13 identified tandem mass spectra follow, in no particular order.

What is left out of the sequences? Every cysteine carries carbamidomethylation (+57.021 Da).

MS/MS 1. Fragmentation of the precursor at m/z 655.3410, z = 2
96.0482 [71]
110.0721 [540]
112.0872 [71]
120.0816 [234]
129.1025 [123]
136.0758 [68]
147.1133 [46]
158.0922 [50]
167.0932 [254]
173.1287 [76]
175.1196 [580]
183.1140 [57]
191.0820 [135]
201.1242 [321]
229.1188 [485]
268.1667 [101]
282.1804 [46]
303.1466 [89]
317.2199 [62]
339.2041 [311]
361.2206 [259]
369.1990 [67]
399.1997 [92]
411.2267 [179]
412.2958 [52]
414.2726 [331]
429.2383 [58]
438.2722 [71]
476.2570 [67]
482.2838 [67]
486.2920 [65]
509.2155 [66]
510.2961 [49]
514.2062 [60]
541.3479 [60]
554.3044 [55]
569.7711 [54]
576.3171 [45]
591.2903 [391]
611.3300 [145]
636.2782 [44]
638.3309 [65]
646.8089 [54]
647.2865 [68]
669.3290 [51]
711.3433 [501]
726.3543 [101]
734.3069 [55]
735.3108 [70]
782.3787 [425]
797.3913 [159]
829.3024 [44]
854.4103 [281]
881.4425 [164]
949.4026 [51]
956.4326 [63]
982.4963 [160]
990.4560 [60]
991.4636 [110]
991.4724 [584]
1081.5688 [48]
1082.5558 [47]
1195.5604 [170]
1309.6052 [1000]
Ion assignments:
ion	m/z
y1	147.1133
y3	399.1997
y6	711.3433
y7	782.3787
y8	881.4425
y9	982.4963
y10	1081.5688
b2	229.1188
b4	429.2383
y1-H2O	129.1025
b4-H2O	411.2267
b5-H2O	510.2961
a2	201.1242
int(VAP)	268.1667
imm(H)	110.0721
Leading candidate: VEVTVAPSQHDK (very strong)
Theoretical neutral mass: 1308.6674 Da
Precursor mass error: +0.1 ppm
Observed mass: 1308.667 Da

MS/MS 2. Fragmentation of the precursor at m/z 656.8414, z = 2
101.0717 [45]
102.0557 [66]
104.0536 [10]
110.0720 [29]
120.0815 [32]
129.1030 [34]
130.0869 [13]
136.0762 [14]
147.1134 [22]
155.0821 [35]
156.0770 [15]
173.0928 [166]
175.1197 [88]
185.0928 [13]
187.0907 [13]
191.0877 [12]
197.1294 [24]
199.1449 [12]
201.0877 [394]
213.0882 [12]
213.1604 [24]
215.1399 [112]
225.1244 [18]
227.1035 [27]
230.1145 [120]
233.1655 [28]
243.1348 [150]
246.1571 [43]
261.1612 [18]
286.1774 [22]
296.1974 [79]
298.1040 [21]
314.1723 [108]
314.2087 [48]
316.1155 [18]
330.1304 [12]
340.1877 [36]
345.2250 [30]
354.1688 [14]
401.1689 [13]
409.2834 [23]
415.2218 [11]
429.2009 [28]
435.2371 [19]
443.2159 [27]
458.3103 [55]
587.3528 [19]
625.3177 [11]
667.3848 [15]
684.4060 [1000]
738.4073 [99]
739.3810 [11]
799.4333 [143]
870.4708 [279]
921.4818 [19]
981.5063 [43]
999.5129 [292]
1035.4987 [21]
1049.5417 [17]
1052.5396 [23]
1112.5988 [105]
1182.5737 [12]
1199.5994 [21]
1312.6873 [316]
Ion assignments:
ion	m/z
y1	175.1197
y2	246.1571
y3	345.2250
y4	458.3103
y5	587.3528
y6	684.4060
y7	799.4333
y8	870.4708
y9	999.5129
y10	1112.5988
b2	201.0877
b3	314.1723
b4	443.2159
y6-NH3	667.3848
y9-H2O	981.5063
a2	173.0928
a3	286.1774
a4	415.2218
precursor	1312.6873
int(DP-CO)	185.0928
int(DP)	213.0882
int(LV)	213.1604
int(EI-CO)	215.1399
int(EI-H2O)	225.1244
int(PE)	227.1035
int(EI)	243.1348
int(EAD-H2O)	298.1040
int(EAD)	316.1155
int(PEL)	340.1877
int(IEAD)	429.2009
imm(E)	102.0557
Leading candidate: AEIEADPELVAR (very strong)
Theoretical neutral mass: 1311.6670 Da
Precursor mass error: +0.9 ppm
Observed mass: 1311.668 Da

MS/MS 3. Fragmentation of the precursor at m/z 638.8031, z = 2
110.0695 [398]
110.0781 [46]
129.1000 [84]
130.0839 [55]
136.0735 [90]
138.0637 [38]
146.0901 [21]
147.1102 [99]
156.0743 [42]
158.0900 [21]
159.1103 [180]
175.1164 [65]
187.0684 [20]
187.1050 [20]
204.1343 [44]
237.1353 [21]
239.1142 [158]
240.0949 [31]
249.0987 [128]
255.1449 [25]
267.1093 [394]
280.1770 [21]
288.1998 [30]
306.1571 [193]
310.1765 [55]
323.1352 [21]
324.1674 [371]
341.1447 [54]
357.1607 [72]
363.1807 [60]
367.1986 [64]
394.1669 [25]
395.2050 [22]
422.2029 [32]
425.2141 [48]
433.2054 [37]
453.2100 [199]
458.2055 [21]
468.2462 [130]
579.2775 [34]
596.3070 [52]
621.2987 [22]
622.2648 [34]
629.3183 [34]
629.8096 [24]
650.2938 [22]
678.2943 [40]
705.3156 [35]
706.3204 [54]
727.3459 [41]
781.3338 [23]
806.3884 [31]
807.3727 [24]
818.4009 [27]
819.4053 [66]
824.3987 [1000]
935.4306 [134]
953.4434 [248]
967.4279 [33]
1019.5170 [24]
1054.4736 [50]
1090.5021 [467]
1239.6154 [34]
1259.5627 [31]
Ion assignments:
ion	m/z
y2	310.1765
y3	367.1986
y4	468.2462
y5	596.3070
y6	727.3459
y7	824.3987
y8	953.4434
y9	1090.5021
b3	324.1674
b4	453.2100
b9	967.4279
y5-NH3	579.2775
y7-H2O	806.3884
y7-NH3	807.3727
y8-H2O	935.4306
b3-H2O	306.1571
a4	425.2141
int(VH)	237.1353
int(HE-CO)	239.1142
int(HE-H2O)	249.0987
int(HE)	267.1093
int(PMQ)	357.1607
int(PMQT)	458.2055
int(PMQTGY)	678.2943
imm(H)	110.0695
imm(Y)	136.0735
Leading candidate: SVHEPMQTGYK (very strong)
Theoretical neutral mass: 1275.5918 Da
Precursor mass error: -0.1 ppm
Observed mass: 1275.592 Da

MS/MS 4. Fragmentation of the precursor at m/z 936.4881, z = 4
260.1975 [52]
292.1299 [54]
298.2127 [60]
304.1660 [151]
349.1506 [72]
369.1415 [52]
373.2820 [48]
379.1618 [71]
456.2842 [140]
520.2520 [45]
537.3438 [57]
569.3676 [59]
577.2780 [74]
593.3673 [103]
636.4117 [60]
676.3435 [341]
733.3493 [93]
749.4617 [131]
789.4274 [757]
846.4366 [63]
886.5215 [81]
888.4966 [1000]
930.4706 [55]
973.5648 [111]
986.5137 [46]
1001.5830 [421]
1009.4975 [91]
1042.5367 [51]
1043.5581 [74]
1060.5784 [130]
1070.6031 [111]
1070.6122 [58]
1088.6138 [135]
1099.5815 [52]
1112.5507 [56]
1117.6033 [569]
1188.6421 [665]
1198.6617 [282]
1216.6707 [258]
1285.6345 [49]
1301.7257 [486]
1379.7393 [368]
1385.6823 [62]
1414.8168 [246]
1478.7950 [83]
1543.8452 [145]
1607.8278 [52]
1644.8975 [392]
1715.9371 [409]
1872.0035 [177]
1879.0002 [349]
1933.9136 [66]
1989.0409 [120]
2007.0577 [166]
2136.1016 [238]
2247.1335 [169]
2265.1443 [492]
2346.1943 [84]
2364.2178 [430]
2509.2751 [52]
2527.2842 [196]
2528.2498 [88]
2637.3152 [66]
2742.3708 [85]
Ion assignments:
ion	m/z
y2	260.1975
y3	373.2820
y5	593.3673
y7	749.4617
y8	886.5215
y10	1060.5784
y11	1117.6033
y12	1188.6421
y13	1301.7257
y14	1414.8168
y15	1543.8452
y16	1644.8975
y17	1715.9371
y18	1879.0002
y19	2007.0577
y20	2136.1016
y21	2265.1443
y22	2364.2178
y23	2527.2842
y25	2742.3708
b5	520.2520
b6	577.2780
b7	676.3435
b8	789.4274
b9	888.4966
b10	1001.5830
b11	1088.6138
b12	1216.6707
b13	1379.7393
b14	1478.7950
y10-NH3	1043.5581
y19-H2O	1989.0409
y21-H2O	2247.1335
y22-H2O	2346.1943
y23-H2O	2509.2751
y24-H2O	2637.3152
b11-H2O	1070.6031
b12-H2O	1198.6617
int(QY)	292.1299
int(LLA)	298.2127
int(SQY)	379.1618
int(PGLGVL)	537.3438
Leading candidate: DHPGLGVLVLSQYVEEQYATELLAGSSHGVGYLLK (strong); HDPGLGVLVLSQYVEEQYATELLAGSSHGVGYLLK (very weak)
These differ by one swap of neighbours.
Theoretical neutral mass: 3741.9254 Da
Precursor mass error: -0.6 ppm
Observed mass: 3741.923 Da

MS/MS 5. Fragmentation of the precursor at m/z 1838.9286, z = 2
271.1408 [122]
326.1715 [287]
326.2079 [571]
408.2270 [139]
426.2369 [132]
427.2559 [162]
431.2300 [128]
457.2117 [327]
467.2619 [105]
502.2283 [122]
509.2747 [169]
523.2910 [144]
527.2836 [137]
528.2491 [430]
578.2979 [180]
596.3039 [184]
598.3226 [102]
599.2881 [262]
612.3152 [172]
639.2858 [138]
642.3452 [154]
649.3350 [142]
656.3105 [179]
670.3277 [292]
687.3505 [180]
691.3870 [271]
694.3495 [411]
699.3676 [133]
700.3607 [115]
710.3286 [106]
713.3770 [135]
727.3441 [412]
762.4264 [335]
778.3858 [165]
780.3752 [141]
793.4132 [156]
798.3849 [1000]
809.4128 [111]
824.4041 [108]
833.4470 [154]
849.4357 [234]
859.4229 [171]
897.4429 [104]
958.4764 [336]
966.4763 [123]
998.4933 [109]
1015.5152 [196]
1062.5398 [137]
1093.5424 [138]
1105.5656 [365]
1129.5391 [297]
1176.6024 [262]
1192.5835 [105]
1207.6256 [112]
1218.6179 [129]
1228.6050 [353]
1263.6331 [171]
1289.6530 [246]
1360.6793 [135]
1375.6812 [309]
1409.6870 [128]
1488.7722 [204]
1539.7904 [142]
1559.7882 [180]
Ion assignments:
ion	m/z
y3	326.2079
y4	427.2559
y7	642.3452
y8	713.3770
b3	271.1408
b5	467.2619
b6	596.3039
b7	727.3441
b8	798.3849
b10	966.4763
b11	1129.5391
b12	1228.6050
b13	1375.6812
b14	1488.7722
b15	1559.7882
y6-H2O	523.2910
y9-H2O	809.4128
b6-H2O	578.2979
b7-NH3	710.3286
b8-H2O	780.3752
int(PVE)	326.1715
int(PAYV)	431.2300
int(PVEM)	457.2117
int(PVEMA)	528.2491
int(PAYVFL)	691.3870
Leading candidate: AAQPVEMAPAYVFLASQQASYITAEIVNATGGTPLP (strong)
Theoretical neutral mass: 3675.8494 Da
Precursor mass error: -1.8 ppm
Observed mass: 3675.843 Da

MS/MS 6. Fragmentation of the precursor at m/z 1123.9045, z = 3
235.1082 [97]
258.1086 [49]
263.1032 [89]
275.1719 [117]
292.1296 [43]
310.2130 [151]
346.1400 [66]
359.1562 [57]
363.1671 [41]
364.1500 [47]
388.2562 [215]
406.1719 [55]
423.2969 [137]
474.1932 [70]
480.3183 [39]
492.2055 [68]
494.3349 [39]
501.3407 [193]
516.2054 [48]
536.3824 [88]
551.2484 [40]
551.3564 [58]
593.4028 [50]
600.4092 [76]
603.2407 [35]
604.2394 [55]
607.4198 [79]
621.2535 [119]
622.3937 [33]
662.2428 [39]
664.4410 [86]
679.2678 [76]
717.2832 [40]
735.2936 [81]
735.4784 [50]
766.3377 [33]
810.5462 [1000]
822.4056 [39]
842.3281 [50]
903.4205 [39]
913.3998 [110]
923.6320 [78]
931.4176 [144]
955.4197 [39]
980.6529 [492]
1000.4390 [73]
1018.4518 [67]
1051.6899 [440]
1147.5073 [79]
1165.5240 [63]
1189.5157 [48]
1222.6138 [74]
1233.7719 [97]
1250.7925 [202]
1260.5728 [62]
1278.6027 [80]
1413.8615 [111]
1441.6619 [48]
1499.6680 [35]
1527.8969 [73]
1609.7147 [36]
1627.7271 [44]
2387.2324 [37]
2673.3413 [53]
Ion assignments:
ion	m/z
y3	275.1719
y4	388.2562
y5	501.3407
y6	600.4092
y8	810.5462
y9	923.6320
y10	980.6529
y11	1051.6899
y13	1250.7925
y14	1413.8615
y15	1527.8969
b2	263.1032
b3	364.1500
b4	492.2055
b5	621.2535
b7	735.2936
b9	931.4176
b10	1018.4518
b11	1165.5240
b12	1278.6027
b13	1441.6619
b15	1627.7271
b3-H2O	346.1400
b5-H2O	603.2407
b7-H2O	717.2832
b9-H2O	913.3998
b10-H2O	1000.4390
b11-H2O	1147.5073
b15-H2O	1609.7147
a2	235.1082
a9	903.4205
int(QE)	258.1086
int(YQ)	292.1296
int(PLV)	310.2130
int(TQE)	359.1562
int(YQA)	363.1671
int(QNY)	406.1719
int(IPLV)	423.2969
int(PLVIL)	536.3824
int(PLVILA)	607.4198
Leading candidate: DFTQEGGPVSFIYDASQNYQAAGIPLVILAGK (very strong)
Theoretical neutral mass: 3368.6929 Da
Precursor mass error: -0.4 ppm
Observed mass: 3368.692 Da

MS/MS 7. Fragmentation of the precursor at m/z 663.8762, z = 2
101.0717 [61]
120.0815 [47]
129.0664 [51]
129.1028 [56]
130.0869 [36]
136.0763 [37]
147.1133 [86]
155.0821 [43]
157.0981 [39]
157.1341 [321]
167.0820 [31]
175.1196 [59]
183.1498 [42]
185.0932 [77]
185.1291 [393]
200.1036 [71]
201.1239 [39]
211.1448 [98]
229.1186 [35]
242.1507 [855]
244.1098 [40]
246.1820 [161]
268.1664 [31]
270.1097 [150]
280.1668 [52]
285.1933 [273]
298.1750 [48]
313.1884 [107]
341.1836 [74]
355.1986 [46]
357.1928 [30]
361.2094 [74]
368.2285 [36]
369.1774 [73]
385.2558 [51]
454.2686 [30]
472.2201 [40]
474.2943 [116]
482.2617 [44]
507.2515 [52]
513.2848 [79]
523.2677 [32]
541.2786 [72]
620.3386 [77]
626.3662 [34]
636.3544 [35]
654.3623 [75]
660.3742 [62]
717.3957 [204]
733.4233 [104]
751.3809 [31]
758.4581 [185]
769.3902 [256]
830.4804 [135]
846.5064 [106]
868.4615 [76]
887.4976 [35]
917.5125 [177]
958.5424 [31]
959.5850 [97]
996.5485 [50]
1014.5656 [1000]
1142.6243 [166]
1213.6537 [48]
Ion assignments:
ion	m/z
y1	147.1133
y2	246.1820
y3	361.2094
y4	474.2943
y5	660.3742
y6	717.3957
y7	830.4804
y8	917.5125
y9	1014.5656
y11	1142.6243
y12	1213.6537
b2	185.1291
b3	242.1507
b4	313.1884
y1-H2O	129.1028
y1-NH3	130.0869
y9-H2O	996.5485
a2	157.1341
a4	285.1933
int(AG-CO)	101.0717
int(AG)	129.0664
int(PS-CO)	157.0981
int(PS-H2O)	167.0820
int(PS)	185.0932
int(AGA)	200.1036
int(SL)	201.1239
int(LD)	229.1186
int(GW)	244.1098
int(PSL-H2O)	280.1668
int(PSL)	298.1750
int(PSLG)	355.1986
int(LGW)	357.1928
int(GWLD)	472.2201
int(PSLGW)	541.2786
int(PSLGWL)	654.3623
Leading candidate: LAGAPSLGWLDVK (very strong)
Theoretical neutral mass: 1325.7343 Da
Precursor mass error: +2.6 ppm
Observed mass: 1325.738 Da

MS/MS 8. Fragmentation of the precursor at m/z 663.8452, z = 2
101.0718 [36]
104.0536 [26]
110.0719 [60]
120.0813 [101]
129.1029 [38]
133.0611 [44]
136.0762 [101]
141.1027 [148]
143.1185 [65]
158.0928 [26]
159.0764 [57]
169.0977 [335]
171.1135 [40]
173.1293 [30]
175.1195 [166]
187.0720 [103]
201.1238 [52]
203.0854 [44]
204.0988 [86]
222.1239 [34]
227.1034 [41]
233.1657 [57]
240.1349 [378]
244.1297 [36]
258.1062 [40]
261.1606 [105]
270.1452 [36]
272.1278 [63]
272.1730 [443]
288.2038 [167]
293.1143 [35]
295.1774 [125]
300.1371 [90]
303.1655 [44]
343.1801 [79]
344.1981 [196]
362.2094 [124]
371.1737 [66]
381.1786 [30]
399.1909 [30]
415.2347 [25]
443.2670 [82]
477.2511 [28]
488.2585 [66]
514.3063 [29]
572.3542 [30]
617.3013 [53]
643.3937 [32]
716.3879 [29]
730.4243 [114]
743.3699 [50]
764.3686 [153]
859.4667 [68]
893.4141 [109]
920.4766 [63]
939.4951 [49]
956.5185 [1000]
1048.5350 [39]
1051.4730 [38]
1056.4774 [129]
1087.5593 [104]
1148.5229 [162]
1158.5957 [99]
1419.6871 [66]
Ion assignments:
ion	m/z
y1	175.1195
y5	572.3542
y6	643.3937
y7	730.4243
y8	859.4667
y9	956.5185
y10	1087.5593
y11	1158.5957
b2	169.0977
b3	240.1349
b4	371.1737
y1-NH3	158.0928
y9-NH3	939.4951
b3-H2O	222.1239
a2	141.1027
a4	343.1801
int(SA)	159.0764
int(AM)	203.0854
int(PE)	227.1034
int(PAM)	300.1371
imm(M)	104.0536
Leading candidate: APAMPESAALVNR (very strong)
Theoretical neutral mass: 1325.6762 Da
Precursor mass error: -0.2 ppm
Observed mass: 1325.676 Da

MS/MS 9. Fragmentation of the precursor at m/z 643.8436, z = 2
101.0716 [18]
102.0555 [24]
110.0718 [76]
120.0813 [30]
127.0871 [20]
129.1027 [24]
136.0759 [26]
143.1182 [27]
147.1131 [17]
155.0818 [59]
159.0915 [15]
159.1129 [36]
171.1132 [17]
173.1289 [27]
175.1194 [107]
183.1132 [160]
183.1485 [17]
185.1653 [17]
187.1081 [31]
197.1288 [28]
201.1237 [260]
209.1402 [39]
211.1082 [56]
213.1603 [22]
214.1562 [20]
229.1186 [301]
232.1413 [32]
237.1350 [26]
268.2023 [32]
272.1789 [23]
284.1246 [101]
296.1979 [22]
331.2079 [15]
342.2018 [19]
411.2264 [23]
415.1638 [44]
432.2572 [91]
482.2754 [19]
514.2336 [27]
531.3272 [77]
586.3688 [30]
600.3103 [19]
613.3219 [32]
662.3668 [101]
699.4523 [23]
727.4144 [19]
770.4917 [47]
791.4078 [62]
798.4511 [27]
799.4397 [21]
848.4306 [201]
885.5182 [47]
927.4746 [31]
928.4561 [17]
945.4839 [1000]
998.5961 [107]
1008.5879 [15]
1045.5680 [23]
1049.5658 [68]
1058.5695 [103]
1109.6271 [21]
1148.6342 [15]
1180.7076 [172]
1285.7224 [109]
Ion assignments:
ion	m/z
y1	175.1194
y2	232.1413
y3	331.2079
y4	432.2572
y5	531.3272
y6	662.3668
y7	791.4078
y8	848.4306
y9	945.4839
y10	1058.5695
b2	229.1186
b3	342.2018
y9-H2O	927.4746
y9-NH3	928.4561
b2-H2O	211.1082
a1	102.0555
a2	201.1237
int(PG-CO)	127.0871
int(PG)	155.0818
int(VL-CO)	185.1653
int(VL)	213.1603
int(PGE)	284.1246
int(PGEM)	415.1638
int(PGEMV)	514.2336
Leading candidate: EVLPGEMVTVGR (very strong)
Theoretical neutral mass: 1285.6700 Da
Precursor mass error: +2.0 ppm
Observed mass: 1285.673 Da

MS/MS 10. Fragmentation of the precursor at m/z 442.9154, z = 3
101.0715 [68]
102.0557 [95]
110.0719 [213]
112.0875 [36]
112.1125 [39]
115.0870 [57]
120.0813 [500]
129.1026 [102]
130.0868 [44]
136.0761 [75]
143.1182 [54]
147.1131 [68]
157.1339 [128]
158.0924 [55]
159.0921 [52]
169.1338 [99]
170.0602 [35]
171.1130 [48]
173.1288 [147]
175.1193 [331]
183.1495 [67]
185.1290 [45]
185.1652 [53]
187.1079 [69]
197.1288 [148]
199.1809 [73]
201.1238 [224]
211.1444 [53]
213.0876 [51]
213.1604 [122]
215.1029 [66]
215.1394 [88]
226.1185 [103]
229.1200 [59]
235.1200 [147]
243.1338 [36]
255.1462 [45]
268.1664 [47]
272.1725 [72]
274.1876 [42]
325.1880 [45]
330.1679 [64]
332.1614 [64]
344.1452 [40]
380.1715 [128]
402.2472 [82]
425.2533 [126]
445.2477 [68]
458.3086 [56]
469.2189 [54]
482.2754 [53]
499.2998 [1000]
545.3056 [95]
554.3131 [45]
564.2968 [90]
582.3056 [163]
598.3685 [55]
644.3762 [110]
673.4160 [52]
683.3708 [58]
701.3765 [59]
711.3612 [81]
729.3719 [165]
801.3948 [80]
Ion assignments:
ion	m/z
y1	175.1193
y2	274.1876
y3	402.2472
y4	499.2998
y5	598.3685
b2	235.1200
b4	469.2189
b5	582.3056
b6	729.3719
y1-NH3	158.0924
y4-NH3	482.2754
b3-H2O	380.1715
b5-H2O	564.2968
b6-H2O	711.3612
a5	554.3131
a6	701.3765
int(AL-CO)	157.1339
int(VP-CO)	169.1338
int(AL)	185.1290
int(VP)	197.1288
int(PQ)	226.1185
int(VPQ)	325.1880
int(PYA)	332.1614
int(PYAL)	445.2477
imm(Q)	101.0715
imm(H)	110.0719
imm(R-NH3)	112.0875
imm(F)	120.0813
imm(Y)	136.0761
Leading candidate: HPYALFVPQVR (very strong)
Theoretical neutral mass: 1325.7244 Da
Precursor mass error: -0.1 ppm
Observed mass: 1325.724 Da

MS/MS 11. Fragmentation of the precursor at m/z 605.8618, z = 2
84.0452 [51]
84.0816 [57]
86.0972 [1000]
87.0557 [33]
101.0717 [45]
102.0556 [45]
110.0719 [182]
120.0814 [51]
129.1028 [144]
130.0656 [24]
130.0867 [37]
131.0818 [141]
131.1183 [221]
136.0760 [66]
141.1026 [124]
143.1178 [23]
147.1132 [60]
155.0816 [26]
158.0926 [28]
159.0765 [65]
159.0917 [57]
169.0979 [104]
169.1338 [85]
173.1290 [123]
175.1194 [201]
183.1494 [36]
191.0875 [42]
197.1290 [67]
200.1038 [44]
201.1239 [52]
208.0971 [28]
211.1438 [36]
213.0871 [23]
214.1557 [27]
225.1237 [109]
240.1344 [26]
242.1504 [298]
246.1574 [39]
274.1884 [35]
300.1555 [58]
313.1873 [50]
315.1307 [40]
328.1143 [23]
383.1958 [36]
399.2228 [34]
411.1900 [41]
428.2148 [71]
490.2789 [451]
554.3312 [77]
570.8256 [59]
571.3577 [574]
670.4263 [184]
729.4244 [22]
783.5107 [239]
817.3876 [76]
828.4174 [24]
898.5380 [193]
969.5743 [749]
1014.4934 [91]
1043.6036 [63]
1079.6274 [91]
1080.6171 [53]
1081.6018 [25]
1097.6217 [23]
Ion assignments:
ion	m/z
y1	175.1194
y2	274.1884
y5	571.3577
y6	670.4263
y7	783.5107
y8	898.5380
y9	969.5743
b2	242.1504
b3	313.1873
b4	428.2148
y1-NH3	158.0926
y5-NH3	554.3312
y10-H2O	1079.6274
y10-NH3	1080.6171
b2-NH3	225.1237
b4-NH3	411.1900
a2	214.1557
int(VP-CO)	169.1338
int(IS-CO)	173.1290
int(PI-CO)	183.1494
int(VP)	197.1290
int(QA)	200.1038
int(IS)	201.1239
int(PI)	211.1438
int(ADL)	300.1555
int(QAD)	315.1307
int(ADLV)	399.2228
imm(Q-NH3)	84.0452
imm(L/I)	86.0972
imm(Q)	101.0717
Leading candidate: IQADLVPISVR (very strong)
Theoretical neutral mass: 1209.7081 Da
Precursor mass error: +0.8 ppm
Observed mass: 1209.709 Da

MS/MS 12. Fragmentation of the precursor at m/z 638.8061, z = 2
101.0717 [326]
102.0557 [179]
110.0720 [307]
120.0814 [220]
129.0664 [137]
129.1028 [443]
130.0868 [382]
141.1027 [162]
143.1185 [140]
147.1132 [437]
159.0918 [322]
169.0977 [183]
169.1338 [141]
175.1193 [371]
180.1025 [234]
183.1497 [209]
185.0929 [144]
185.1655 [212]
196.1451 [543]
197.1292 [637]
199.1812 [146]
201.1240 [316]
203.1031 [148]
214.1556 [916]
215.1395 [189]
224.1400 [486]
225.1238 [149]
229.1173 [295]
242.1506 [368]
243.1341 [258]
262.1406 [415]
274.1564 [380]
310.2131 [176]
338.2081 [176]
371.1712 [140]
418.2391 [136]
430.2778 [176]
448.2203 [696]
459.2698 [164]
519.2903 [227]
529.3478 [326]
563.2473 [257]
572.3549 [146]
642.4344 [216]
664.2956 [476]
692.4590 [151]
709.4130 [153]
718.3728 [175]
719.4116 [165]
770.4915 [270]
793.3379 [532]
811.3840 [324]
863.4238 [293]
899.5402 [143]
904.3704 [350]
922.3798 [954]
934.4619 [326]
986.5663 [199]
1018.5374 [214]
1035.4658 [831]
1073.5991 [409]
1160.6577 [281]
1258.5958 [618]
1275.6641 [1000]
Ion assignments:
ion	m/z
y1	147.1132
y2	262.1406
y3	448.2203
y4	563.2473
y5	664.2956
y6	793.3379
y7	922.3798
y8	1035.4658
b2	242.1506
y1-H2O	129.1028
y1-NH3	130.0868
y7-H2O	904.3704
b2-H2O	224.1400
b2-NH3	225.1238
b3-NH3	338.2081
b7-H2O	811.3840
a1	101.0717
a2	214.1556
int(IE-CO)	215.1395
int(IE)	243.1341
imm(E)	102.0557
imm(W)	159.0918
Leading candidate: QLIEETDWDK (very strong)
Theoretical neutral mass: 1275.5983 Da
Precursor mass error: -0.5 ppm
Observed mass: 1275.598 Da

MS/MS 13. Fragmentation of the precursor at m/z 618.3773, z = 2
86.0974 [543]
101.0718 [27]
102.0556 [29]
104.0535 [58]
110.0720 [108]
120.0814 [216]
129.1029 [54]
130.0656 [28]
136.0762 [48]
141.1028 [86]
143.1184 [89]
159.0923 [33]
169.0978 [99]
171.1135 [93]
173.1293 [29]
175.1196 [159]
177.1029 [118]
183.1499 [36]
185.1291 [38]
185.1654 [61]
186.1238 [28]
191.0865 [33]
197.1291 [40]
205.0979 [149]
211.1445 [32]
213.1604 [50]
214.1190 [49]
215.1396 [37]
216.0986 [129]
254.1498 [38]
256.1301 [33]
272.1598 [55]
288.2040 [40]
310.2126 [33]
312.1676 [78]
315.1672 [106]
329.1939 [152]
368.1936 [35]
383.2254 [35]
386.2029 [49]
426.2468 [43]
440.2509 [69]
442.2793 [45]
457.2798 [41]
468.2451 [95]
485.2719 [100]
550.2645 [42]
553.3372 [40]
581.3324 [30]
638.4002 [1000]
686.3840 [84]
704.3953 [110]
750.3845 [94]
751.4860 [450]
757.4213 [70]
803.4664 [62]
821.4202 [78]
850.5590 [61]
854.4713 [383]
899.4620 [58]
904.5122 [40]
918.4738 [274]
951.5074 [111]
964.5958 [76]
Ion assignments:
ion	m/z
y1	175.1196
y3	329.1939
y4	442.2793
y6	638.4002
y7	751.4860
y8	850.5590
y9	964.5958
b2	171.1135
b3	272.1598
b4	386.2029
b5	485.2719
y3-NH3	312.1676
b3-H2O	254.1498
b4-H2O	368.1936
b5-NH3	468.2451
b6-NH3	581.3324
a2	143.1184
a5	457.2798
int(LP-CO)	183.1499
int(VL-CO)	185.1654
int(NV-CO)	186.1238
int(PV)	197.1291
int(LP)	211.1445
int(VL)	213.1604
int(NV)	214.1190
int(LT)	215.1396
int(TN)	216.0986
int(VLP)	310.2126
int(TNV)	315.1672
imm(L/I)	86.0974
Leading candidate: GLTNVLPVLPGR (very strong)
Theoretical neutral mass: 1234.7398 Da
Precursor mass error: +0.2 ppm
Observed mass: 1234.740 Da

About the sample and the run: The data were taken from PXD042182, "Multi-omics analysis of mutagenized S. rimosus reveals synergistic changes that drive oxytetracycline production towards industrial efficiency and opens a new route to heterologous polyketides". The sample was taken from Streptomyces rimosus subsp. rimosus. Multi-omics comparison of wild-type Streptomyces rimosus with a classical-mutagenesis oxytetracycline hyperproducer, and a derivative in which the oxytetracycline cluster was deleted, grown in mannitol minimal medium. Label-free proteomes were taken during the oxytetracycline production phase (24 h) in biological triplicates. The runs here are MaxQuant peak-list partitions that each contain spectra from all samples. Digestion was done with trypsin. Instrument | Q Exactive HF. Note that fragments of known charge are reported as if singly charged.